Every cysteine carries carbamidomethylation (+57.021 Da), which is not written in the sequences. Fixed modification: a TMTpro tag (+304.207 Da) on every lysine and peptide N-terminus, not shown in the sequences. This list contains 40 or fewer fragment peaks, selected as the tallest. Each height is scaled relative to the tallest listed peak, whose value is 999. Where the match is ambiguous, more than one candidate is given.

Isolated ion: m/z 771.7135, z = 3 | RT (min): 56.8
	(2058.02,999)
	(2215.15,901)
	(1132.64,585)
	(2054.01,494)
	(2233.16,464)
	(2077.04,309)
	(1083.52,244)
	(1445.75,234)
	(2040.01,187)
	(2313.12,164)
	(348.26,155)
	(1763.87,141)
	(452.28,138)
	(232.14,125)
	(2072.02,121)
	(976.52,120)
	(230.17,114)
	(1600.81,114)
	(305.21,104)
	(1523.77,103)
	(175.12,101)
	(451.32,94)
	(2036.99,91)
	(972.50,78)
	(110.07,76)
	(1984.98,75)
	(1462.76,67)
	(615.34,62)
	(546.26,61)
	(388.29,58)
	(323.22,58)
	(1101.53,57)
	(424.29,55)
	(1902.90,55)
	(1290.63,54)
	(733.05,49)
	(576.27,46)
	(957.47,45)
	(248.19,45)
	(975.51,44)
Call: FYGGGGGGGS[Phospho]PGKNAEGR
Estimated probability: 90%
Modified residues: phosphorylation on S10
Formula: C84[13C]14H152N25[15N]4O33P
Monoisotopic mass: 2312.1196 Da
Precursor mass error: -0.4 ppm
Explained intensity: 27%
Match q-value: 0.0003
Residues whose order the peaks leave open: G9-S10, P11-K13, N14-E16
Annotation:
ion	m/z
y1	175.12
y2	232.14
y5	546.26
y8	1132.64
b1	452.28
b2	615.34
b8	957.47
y16-H3PO4	1600.81
y17-H3PO4	1763.87
b10-H3PO4	1083.52
a1	424.29
p	2313.12
intact tag	305.21

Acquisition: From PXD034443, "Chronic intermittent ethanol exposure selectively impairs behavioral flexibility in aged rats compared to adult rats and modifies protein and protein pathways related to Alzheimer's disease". The sample is from Rattus norvegicus. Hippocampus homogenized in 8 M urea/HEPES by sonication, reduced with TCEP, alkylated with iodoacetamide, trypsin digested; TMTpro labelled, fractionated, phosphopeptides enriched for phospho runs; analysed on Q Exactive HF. Proteolytic enzyme: trypsin. The instrument used was Q Exactive HF.